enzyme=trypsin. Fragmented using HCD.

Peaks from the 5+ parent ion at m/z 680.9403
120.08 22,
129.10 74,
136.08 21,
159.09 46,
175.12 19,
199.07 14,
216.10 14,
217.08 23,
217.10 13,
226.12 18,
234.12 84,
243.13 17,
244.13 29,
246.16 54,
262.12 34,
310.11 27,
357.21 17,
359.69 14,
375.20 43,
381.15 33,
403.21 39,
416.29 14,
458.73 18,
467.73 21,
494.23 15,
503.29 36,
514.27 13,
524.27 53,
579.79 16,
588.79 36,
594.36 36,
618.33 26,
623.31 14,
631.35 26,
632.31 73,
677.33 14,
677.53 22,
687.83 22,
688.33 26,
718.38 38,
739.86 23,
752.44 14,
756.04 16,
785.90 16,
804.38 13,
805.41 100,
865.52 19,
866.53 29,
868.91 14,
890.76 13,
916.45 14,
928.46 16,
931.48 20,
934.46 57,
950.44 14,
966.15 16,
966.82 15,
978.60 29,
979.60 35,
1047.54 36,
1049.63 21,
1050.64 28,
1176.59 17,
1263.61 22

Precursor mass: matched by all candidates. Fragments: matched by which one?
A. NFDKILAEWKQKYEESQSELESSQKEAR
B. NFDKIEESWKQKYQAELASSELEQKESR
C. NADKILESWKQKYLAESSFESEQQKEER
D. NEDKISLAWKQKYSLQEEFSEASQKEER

(A)
b and y ion matches: 27 for A, 9 for B, 1 for C and 2 for D.

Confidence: very high, 99%
What each peak is:
mz,ion
175.12,y1+ +R
246.16,y2+ +A
375.20,y3+ +E
503.29,y4+ +K
631.35,y5+ +Q
718.38,y6+ +S
359.69,y6++
805.41,y7+ +S
403.21,y7++
934.46,y8+ +E
467.73,y8++
1047.54,y9+ +L
524.27,y9++
1176.59,y10+ +E
588.79,y10++
1263.61,y11+ +S
632.31,y11++
739.86,y13++ +SQ
804.38,y14++ +E
868.91,y15++ +E
950.44,y16++ +Y
890.76,y22+++
928.46,y23+++ +L
966.15,y24+++ +I
262.12,b2+ +NF
618.33,b5+ +DKI
931.48,b8+ +LAE
916.45,y8-H2O+
458.73,y8-H2O++
579.79,y10-H2O++
623.31,y11-H2O++
687.83,y12-NH3++
234.12,a2+
677.33,precursor-H2O^5
677.53,precursor-NH3^5
199.07,ES-H2O internal
216.10,SQ internal
217.08,ES internal
243.13,EL internal
244.13,DK internal
357.21,DKI internal
120.08,F immonium
136.08,Y immonium
159.09,W immonium
688.33,y12-NH3++ isotope